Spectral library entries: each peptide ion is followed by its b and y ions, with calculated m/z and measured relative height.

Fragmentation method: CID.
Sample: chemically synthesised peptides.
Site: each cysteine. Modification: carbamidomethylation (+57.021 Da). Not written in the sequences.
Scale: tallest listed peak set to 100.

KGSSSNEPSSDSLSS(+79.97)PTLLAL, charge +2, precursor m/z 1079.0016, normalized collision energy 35
(360.188,18) b4
(429.307,5) y4
(447.220,6) b5
(627.408,16) y6
(682.302,4) b14(2+)
(690.305,81) b7
(765.801,14) b15(2+)
(787.358,9) b8
(794.406,4) y7
(874.390,12) b9
(881.438,27) y8
(921.394,11) b18(2+)
(961.422,25) b10
(977.936,70) b19(2+)
(994.522,5) y9
(1013.454,100) b20(2+)
(1163.481,26) b12
(1196.581,26) y11
(1276.565,15) b13
(1363.597,13) b14
(1467.698,34) y14
(1530.596,16) b15
(1728.696,7) b17
(1841.780,5) b18

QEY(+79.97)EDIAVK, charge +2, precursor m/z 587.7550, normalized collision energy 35
(215.655,4) y4(2+)
(246.181,22) y2
(258.108,3) b2
(317.218,100) y3
(430.302,30) y4
(459.204,4) y7(2+)
(501.138,2) b3
(523.726,3) y8(2+)
(545.329,22) y5
(674.372,14) y6
(745.208,7) b5
(858.292,2) b6
(917.402,28) y7
(929.329,3) b7
(1028.397,5) b8
(1046.444,1) y8

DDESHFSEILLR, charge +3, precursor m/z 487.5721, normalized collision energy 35
(175.119,4) y1
(201.147,3) y3(2+)
(231.061,16) b2
(257.689,11) y4(2+)
(288.203,32) y2
(322.211,1) y5(2+)
(360.104,8) b3
(366.135,3) b6(2+)
(401.287,76) y3
(409.651,9) b7(2+)
(439.261,4) y7(2+)
(447.136,4) b4
(474.173,24) b8(2+)
(507.790,11) y8(2+)
(514.371,37) y4
(530.715,28) b9(2+)
(551.306,38) y9(2+)
(584.195,3) b5
(587.257,18) b10(2+)
(615.828,100) y10(2+)
(643.414,10) y5
(673.341,7) y11(2+)
(730.446,4) y6
(731.263,4) b6
(818.295,4) b7
(947.338,22) b8
(1060.422,6) b9

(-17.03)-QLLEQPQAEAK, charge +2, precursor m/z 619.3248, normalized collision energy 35
(218.150,5) y2
(322.174,2) y6(2+)
(338.207,15) b3
(347.193,5) y3
(386.203,1) y7(2+)
(418.230,6) y4
(450.725,13) y8(2+)
(467.250,33) b4
(507.267,17) y9(2+)
(546.288,3) y5
(595.309,43) b5
(643.341,100) y6
(692.361,1) b6
(771.400,45) y7
(820.420,2) b7
(891.457,9) b8
(900.442,10) y8
(1020.500,12) b9
(1091.537,6) b10